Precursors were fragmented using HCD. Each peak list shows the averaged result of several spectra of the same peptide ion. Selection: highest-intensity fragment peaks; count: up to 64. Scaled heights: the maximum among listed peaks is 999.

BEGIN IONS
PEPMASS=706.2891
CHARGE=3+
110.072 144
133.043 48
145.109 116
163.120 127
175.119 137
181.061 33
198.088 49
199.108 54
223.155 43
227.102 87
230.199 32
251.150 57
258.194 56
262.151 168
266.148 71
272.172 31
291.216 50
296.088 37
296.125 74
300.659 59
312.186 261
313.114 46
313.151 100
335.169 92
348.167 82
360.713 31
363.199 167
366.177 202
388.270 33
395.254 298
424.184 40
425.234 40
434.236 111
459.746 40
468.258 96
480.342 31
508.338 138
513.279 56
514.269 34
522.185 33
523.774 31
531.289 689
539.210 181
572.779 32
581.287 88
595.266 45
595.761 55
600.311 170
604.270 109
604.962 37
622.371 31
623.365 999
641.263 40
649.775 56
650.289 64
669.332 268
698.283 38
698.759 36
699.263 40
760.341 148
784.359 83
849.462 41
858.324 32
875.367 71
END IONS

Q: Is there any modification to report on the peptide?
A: Yes, it carries an iTRAQ 4-plex tag on the N-terminus, phosphorylation on S7, carbamidomethylation on C10 and phosphorylation on S11.

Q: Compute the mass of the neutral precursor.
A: The neutral mass is 2115.845 Da, from (m/z − 1.00728) × 3.

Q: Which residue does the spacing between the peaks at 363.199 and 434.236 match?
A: Gap 71.037: alanine (A), residue mass 71.037.

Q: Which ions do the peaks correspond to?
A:
mz,ion
110.072,imm H
133.043,imm C(cam)
145.109,whole tag
175.119,y1
199.108,internal-PE-CO
223.155,internal-HI-CO
227.102,internal-PE
230.199,a1
251.150,internal-HI
258.194,b1
262.151,y2
266.148,y5(2+)
300.659,y6-H3PO4(2+)
312.186,b4(2+)
360.713,b5(2+)
363.199,y3
366.177,internal-HID
395.254,b2
425.234,b6(2+)
434.236,y4
459.746,b7-H3PO4(2+)
480.342,a3
508.338,b3
513.279,y5-H2O
514.269,y5-NH3
523.774,b8-H3PO4(2+)
531.289,y5
581.287,b9-H3PO4(2+)
600.311,y6-H3PO4
623.365,b4
698.283,y6
698.759,y12-H3PO4(2+)
699.263,y12-H3PO4(2+) isotope
760.341,y7-H3PO4
849.462,b6
858.324,y7
875.367,y8-H3PO4

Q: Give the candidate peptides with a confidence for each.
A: [iTRAQ4plex]-IHIDPES[Phospho]QDC[Carbamidomethyl]S[Phospho]PATSR, high

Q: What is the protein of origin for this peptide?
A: PDZ and LIM domain protein 4 (Pdlim4, P70271), residues 101 to 116.

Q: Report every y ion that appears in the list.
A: y1, y2, y3, y4, y5, y6 and y7.

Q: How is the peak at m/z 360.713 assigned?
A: m/z 360.713 is assigned as b5(2+), that is, the first 5 residues (IHIDP), charge 2+.